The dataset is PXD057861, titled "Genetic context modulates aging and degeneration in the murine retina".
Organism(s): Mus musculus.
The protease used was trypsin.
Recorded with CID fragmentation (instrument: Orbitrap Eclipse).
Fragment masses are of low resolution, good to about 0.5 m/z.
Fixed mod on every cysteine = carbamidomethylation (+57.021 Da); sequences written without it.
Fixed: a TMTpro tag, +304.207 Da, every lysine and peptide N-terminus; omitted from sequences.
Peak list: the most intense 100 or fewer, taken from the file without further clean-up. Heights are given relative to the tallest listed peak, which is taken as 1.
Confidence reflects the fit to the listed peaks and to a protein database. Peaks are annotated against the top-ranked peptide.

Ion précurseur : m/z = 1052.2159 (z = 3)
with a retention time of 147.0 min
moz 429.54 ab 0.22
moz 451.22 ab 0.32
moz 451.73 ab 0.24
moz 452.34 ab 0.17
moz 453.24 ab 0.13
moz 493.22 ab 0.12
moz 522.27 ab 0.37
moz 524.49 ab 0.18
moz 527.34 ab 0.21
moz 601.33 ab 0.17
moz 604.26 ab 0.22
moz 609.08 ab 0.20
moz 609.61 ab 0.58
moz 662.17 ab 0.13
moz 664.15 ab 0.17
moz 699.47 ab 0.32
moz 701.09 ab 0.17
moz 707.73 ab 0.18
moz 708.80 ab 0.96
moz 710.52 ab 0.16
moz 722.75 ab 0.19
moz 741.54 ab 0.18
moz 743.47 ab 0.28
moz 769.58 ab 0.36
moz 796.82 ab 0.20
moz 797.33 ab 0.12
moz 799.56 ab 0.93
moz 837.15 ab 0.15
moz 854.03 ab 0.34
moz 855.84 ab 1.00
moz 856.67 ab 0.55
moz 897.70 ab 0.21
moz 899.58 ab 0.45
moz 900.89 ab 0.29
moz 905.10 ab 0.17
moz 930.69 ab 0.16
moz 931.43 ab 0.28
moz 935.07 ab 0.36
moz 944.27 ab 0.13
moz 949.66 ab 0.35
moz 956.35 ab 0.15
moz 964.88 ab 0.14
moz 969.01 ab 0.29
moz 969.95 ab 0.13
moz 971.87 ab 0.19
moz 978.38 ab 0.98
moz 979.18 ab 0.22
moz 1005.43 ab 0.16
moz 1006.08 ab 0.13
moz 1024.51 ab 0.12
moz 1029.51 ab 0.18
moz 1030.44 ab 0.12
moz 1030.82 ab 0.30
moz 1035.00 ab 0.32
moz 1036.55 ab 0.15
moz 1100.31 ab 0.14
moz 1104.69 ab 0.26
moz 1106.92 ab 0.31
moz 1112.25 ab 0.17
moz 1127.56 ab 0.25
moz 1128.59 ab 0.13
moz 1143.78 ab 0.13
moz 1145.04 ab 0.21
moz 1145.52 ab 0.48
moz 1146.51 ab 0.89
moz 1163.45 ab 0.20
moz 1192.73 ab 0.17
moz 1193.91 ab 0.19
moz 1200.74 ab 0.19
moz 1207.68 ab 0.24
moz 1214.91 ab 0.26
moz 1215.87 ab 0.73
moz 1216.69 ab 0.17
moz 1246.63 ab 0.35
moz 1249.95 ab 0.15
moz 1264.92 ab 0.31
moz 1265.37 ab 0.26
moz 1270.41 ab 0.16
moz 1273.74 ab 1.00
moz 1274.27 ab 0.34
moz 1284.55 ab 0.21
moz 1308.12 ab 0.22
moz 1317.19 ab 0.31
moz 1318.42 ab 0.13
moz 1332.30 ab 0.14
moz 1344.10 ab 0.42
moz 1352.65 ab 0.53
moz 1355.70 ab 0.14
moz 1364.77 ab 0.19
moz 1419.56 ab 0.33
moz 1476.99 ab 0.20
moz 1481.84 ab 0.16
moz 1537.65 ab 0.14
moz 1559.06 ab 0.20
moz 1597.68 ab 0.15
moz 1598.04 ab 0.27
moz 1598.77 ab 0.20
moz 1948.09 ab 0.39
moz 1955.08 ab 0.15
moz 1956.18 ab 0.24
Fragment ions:
mz,ion
451.22,y1
522.27,y2
609.61,y3
708.80,y4
741.54,a4
769.58,b4
799.56,b12^2+
855.84,y5
900.89,y13^2+
978.38,b15^2+
1100.31,b17^2+
1145.52,b8
1193.91,y19^2+
1200.74,y8
1264.92,b20-H2O^2+
1273.74,b20^2+
1317.19,b21^2+
1344.10,b22-H2O^2+
1352.65,b22^2+
1355.70,b10
1598.04,b12
1955.08,b15
Likeliest peptide: SETFSDSSPIEIIDEFPTFVSAK
How sure: very strong
Elemental formula: C131[13C]14H222N26[15N]4O47 | Source protein: Reticulon-4 (Rtn4, Q99P72) | Residues: 832-854 | Measured neutral mass: 3153.626 Da | Cleavage: one end was not made by the enzyme